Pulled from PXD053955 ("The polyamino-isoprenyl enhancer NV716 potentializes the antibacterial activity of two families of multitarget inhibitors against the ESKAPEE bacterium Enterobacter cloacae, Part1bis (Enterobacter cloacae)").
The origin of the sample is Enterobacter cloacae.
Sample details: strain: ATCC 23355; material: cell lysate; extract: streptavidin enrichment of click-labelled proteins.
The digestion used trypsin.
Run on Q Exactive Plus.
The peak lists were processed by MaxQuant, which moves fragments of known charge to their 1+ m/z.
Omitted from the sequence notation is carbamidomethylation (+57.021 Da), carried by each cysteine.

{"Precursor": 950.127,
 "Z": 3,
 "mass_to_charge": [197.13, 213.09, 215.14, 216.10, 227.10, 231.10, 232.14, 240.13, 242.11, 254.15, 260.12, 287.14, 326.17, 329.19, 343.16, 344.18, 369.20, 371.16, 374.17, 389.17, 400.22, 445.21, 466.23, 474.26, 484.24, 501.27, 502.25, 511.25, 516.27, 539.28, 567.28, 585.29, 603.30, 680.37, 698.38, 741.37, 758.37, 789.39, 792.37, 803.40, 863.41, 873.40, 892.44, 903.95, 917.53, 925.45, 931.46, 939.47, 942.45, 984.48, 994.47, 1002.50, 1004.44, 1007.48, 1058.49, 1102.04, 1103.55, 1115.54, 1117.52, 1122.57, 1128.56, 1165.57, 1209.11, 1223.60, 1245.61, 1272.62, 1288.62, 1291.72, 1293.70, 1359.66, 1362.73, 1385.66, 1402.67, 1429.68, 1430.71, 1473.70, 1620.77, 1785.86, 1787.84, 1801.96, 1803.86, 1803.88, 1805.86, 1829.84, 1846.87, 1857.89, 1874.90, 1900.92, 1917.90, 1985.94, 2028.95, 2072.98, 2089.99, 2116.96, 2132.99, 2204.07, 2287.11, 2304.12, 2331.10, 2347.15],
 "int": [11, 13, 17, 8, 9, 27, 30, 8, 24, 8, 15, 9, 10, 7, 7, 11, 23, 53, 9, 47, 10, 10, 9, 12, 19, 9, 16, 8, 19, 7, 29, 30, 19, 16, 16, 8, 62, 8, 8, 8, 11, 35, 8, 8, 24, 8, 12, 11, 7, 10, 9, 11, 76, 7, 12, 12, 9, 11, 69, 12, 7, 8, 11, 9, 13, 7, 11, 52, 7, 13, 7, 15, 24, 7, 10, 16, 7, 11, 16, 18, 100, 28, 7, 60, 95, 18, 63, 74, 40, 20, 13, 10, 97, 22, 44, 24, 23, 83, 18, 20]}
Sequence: SATEITLSQAPEFANK[Carbamyl]IMDNQFHGR
Estimated confidence: very likely
Chemical formula: C122H190N36O41S
Explained intensity: 49%
Cleavages seen: 18 of 24
Protein match: Oxidoreductase (HWQ14_07395, A0A7H8UCG1)
Position in protein: 294-318
Protein's organism: Enterobacter cloacae
Residues whose order the peaks leave open: S1-T3, S8-Q9, P11-E12, N20-Q21, G24-R25
Peak assignments:
* 232.14 = y2 +GR
* 369.20 = y3 +H
* 516.27 = y4 +F
* 758.37 = y6 +NQ
* 873.40 = y7 +D
* 1004.44 = y8 +M
* 1117.52 = y9 +I
* 1288.62 = y10 +K[Carbamyl]
* 1402.67 = y11 +N
* 1473.70 = y12 +A
* 1620.77 = y13 +F
* 1846.87 = y15 +PE
* 1917.90 = y16 +A
* 2132.99 = y18 +SQ
* 2347.15 = y20 +TL
* 260.12 = b3 +SAT
* 389.17 = b4 +E
* 502.25 = b5 +I
* 603.30 = b6 +T
* 1829.84 = y15-NH3
* 2028.95 = y17-NH3
* 1058.49 = y18-NH3++
* 1165.57 = y20-NH3++
* 242.11 = b3-H2O
* 371.16 = b4-H2O
* 484.24 = b5-H2O
* 585.29 = b6-H2O
* 698.38 = b7-H2O
* 1429.68 = b14-NH3
* 474.26 = a5
* 197.13 = internal IT-H2O
* 213.09 = internal TE-H2O
* 215.14 = internal IT
* 216.10 = internal SQ
* 227.10 = internal PE
* 231.10 = internal TE
* 287.14 = internal SQA
* 326.17 = internal TEI-H2O
* 344.18 = internal TEI
* 374.17 = internal PEF
* 400.22 = internal LSQA